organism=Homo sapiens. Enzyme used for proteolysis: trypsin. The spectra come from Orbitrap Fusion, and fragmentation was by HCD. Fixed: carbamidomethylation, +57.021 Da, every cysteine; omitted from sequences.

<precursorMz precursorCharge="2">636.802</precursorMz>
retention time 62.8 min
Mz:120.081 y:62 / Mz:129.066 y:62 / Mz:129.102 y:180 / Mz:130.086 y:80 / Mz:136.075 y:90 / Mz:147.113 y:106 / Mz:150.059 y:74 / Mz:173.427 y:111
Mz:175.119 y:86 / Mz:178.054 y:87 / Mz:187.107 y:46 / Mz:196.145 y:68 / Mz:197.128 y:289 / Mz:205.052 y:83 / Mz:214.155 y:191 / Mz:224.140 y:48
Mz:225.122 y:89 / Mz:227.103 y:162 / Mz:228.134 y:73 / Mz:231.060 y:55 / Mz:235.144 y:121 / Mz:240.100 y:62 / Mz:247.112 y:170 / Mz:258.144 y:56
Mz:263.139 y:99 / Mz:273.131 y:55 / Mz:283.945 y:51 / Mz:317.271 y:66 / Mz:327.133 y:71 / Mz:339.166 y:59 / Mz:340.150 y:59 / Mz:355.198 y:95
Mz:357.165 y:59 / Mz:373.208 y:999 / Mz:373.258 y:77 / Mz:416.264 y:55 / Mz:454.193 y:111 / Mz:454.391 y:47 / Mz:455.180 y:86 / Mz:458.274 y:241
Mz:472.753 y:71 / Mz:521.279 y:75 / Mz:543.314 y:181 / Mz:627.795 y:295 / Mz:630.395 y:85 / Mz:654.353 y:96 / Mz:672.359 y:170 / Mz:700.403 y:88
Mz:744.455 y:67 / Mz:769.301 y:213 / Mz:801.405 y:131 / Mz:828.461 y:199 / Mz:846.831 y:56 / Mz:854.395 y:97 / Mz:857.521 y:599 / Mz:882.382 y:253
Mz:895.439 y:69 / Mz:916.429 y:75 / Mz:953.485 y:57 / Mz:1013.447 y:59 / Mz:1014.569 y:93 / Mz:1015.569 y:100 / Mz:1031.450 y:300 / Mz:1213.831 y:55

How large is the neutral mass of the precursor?
Using (m/z − 1.00728) × 2, the mass is 1271.589 Da.

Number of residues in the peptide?
Residues: 11.

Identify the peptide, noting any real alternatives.
QLDDEEGLPEK (confidence 0.99)

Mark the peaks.
129.102 -> y1-H2O; 130.086 -> y1-NH3; 147.113 -> y1; 214.155 -> a2; 224.140 -> b2-H2O; 225.122 -> b2-NH3; 227.103 -> PE internal; 231.060 -> DD internal; 258.144 -> y2-H2O; 339.166 -> b3-H2O; 340.150 -> b3-NH3; 355.198 -> y3-H2O; 373.208 -> y3; 454.193 -> b4-H2O; 455.180 -> b4-NH3; 543.314 -> y5; 627.795 -> precursor-H2O²⁺; 654.353 -> y6-H2O; 672.359 -> y6; 769.301 -> b7-H2O; 801.405 -> y7; 882.382 -> b8-H2O; 916.429 -> y8; 1013.447 -> y9-H2O; 1031.450 -> y9

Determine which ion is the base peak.
m/z 373.208 corresponds to y3, i.e. the last 3 residues (PEK), charge 1+.

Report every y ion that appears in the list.
y1, y3, y5, y6, y7, y8 and y9.

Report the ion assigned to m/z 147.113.
It is y1 at m/z 147.113: the last residue (K), charge 1+.

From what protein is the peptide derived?
Non-POU domain-containing octamer-binding protein (NONO, Q15233), residues 229 to 239.